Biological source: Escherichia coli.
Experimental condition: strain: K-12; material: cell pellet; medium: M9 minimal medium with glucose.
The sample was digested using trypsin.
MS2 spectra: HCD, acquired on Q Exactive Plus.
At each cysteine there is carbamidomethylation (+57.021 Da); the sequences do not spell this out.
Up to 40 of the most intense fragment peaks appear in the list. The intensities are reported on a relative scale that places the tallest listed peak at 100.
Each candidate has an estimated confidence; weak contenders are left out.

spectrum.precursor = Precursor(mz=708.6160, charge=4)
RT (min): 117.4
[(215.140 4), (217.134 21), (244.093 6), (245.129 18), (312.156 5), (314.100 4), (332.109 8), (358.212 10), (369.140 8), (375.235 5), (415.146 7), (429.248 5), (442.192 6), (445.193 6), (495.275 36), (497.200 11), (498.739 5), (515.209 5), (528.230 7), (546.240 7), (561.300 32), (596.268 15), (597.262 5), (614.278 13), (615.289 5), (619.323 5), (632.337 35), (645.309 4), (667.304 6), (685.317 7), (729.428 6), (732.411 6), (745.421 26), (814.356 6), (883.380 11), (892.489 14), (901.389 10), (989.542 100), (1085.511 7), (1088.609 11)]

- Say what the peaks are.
  375.235 is y3, 561.300 is y5, 632.337 is y6, 745.421 is y7, 892.489 is y8, 989.542 is y9, 495.275 is y9 2+, 1088.609 is y10, 515.209 is b4, 614.278 is b5, 685.317 is b6, 814.356 is b7, 901.389 is b8, 1085.511 is b10, 358.212 is y3-NH3, 369.140 is b3-H2O, 497.200 is b4-H2O, 596.268 is b5-H2O, 667.304 is b6-H2O, 883.380 is b8-H2O, 215.140 is int(LT), 217.134 is int(PF-CO), 245.129 is int(PF), 314.100 is int(TDD-H2O), 332.109 is int(TDD), 429.248 is int(PFLA), 445.193 is int(LTDD)

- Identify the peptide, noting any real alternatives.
  EEQQVAESIALTDDTLVPFLAGETVR, probability 99%

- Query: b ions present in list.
  b4, b5, b6, b7, b8 and b10.

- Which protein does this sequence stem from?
  Dihydroorotase (pyrC, P05020), residues 318 to 343.

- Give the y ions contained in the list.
  y3, y5, y6, y7, y8, y9 and y10.